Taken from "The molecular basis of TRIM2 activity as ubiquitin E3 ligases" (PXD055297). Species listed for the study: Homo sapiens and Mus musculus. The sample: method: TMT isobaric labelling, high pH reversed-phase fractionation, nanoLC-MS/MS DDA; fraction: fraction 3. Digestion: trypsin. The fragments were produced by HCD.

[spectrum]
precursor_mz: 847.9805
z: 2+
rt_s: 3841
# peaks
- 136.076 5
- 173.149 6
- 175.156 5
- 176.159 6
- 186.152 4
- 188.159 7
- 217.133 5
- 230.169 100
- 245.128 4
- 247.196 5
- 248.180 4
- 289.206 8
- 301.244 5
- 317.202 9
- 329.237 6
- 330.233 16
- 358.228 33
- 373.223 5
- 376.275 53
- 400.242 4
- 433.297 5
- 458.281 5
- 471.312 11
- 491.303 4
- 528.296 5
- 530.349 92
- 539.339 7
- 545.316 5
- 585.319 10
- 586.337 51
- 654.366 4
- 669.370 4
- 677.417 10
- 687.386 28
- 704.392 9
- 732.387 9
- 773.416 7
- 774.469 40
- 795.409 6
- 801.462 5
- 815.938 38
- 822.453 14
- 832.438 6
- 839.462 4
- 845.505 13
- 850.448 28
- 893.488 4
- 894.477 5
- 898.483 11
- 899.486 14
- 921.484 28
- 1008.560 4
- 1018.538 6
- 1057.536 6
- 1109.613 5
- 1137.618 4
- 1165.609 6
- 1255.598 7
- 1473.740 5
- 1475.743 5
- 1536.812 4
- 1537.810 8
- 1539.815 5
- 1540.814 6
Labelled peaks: {"136.076": "Y immonium", "217.133": "PF-CO internal", "230.169": "cleaved tag", "245.128": "PF internal", "330.233": "a1", "358.228": "b1", "376.275": "y1", "433.297": "y2", "471.312": "b2", "530.349": "y3", "586.337": "b3", "669.370": "y10²⁺", "677.417": "y4", "687.386": "b4", "774.469": "y5", "822.453": "a5", "832.438": "b5-H2O", "839.462": "precursor-NH3²⁺", "845.505": "y6", "850.448": "b5", "893.488": "a6", "921.484": "b6", "1008.560": "y7", "1018.538": "b7", "1109.613": "y8", "1137.618": "a8", "1165.609": "b8"}
ID: [+229.1629]-QLDTYAPFPGK[+229.1629], 99%
Elemental formula: C74[13C]8H125N15[15N]2O21; Observed mass: 1693.946 Da; Residues the ladder does not order: none